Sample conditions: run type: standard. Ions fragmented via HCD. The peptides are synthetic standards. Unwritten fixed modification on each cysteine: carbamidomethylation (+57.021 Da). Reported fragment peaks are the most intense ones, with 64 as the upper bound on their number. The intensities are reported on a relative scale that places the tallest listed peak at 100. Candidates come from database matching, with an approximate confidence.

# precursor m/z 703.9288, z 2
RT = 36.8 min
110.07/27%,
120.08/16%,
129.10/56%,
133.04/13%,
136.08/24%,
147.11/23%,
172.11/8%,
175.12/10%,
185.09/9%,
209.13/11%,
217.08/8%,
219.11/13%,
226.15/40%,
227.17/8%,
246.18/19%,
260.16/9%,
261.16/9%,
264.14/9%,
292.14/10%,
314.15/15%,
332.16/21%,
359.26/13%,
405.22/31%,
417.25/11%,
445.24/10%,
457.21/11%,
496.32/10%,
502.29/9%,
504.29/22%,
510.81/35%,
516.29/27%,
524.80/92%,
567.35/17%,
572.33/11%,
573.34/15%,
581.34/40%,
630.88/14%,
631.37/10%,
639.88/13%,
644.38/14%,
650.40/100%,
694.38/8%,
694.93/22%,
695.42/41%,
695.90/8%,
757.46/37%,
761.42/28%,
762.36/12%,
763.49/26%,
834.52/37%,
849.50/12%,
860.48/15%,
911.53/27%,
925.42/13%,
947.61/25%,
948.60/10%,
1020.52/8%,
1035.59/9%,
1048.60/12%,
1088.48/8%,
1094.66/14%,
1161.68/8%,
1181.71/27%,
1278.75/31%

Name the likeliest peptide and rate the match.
{"KPSFLALPGHLVK": "99%"}

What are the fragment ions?
m/z 110.07: Imm-H
m/z 120.08: Imm-F
m/z 129.10: y1-H2O+
m/z 147.11: y1+
m/z 185.09: int. PS
m/z 209.13: b2-NH3+
m/z 226.15: b2+
m/z 246.18: y2+
m/z 261.16: int. FL
m/z 292.14: int. PGH
m/z 314.15: int. PSF-H2O
m/z 332.16: int. PSF
m/z 359.26: y3+
m/z 405.22: int. LPGH
m/z 445.24: int. PSFL
m/z 496.32: y4+
m/z 504.29: int. PGHLV
m/z 516.29: b10-NH3++
m/z 524.80: b10++
m/z 573.34: b5+
m/z 581.34: b11++
m/z 630.88: b12++
m/z 631.37: y12-NH3++
m/z 639.88: y12++
m/z 644.38: b6+
m/z 650.40: y6+
m/z 695.42: parent-NH3++
m/z 757.46: b7+
m/z 763.49: y7+
m/z 834.52: y8+
m/z 911.53: b9+
m/z 947.61: y9+
m/z 1048.60: b10+
m/z 1161.68: b11+
m/z 1181.71: y11+
m/z 1278.75: y12+

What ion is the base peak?
Ion: y6+. m/z: 650.40. Corresponds to the last 6 residues (PGHLVK), charge 1+.

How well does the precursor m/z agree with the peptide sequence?
The mass error is -1.1 ppm, as the calculated m/z is 703.9296.